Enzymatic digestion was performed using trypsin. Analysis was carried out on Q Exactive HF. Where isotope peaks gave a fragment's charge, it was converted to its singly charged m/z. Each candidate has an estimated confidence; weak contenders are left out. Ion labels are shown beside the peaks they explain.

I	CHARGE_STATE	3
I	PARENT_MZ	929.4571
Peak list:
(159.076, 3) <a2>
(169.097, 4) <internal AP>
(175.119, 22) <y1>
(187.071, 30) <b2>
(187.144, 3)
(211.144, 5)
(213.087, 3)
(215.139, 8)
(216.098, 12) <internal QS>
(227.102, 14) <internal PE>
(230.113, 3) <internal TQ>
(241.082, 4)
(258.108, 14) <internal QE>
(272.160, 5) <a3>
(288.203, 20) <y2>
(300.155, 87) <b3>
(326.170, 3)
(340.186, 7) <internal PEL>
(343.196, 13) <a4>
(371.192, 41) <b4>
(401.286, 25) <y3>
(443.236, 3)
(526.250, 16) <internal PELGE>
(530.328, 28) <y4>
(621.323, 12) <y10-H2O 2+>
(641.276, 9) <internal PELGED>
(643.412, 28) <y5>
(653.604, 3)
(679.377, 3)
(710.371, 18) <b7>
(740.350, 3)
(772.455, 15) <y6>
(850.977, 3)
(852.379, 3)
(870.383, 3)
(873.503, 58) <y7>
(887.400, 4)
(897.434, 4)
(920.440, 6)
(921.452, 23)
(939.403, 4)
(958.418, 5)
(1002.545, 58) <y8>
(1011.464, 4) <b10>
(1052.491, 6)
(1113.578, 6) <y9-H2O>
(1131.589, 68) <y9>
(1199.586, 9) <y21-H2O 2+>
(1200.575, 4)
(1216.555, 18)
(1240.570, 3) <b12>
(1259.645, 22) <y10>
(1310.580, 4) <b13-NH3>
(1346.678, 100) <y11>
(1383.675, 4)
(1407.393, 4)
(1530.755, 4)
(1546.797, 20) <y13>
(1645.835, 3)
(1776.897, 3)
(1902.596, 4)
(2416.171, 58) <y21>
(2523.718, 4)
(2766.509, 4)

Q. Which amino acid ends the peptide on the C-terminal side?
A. That is arginine (R).

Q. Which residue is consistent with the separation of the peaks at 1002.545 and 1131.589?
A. Delta = 129.044; match: glutamate (E) (residue mass 129.043).

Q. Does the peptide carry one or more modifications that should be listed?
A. Modifications to report: none.

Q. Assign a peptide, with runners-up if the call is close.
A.
* GELAPELGEDTQSLSQEETELELLR [confident, 99%]

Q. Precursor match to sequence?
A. The expected m/z is 929.4575, making the error -0.4 ppm.

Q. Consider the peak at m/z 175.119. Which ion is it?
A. That peak, m/z 175.119, is y1: the last residue (R), charge 1+.

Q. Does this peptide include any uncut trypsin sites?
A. Missed cleavages: none.

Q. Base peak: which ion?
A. The peak at m/z 1346.678 comes from y11, that is, the last 11 residues (SQEETELELLR), charge 1+.